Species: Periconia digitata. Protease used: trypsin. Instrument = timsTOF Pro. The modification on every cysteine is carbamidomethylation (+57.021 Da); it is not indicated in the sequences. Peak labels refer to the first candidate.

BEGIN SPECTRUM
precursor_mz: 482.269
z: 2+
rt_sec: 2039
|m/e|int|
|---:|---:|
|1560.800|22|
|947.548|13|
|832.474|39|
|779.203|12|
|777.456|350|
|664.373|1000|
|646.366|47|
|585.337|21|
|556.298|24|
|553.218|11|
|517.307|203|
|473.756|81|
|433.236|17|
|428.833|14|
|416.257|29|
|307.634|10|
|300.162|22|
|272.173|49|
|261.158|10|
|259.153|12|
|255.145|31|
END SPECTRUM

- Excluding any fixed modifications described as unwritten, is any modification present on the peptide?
  No, there is none to report.

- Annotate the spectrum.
  416.26 → y_4
517.31 → y_5 +T
664.37 → y_6 +F
777.46 → y_7 +L
646.37 → y_6-H2O
272.17 → a_2
473.76 → precursor-NH3^2
261.16 → int. LF

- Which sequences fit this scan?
  WLFTAIGR
Certainty: secure, 99%

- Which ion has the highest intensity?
  The peak at m/z 664.373 is assigned to y_6, which represents the last 6 residues (FTAIGR), charge 1+.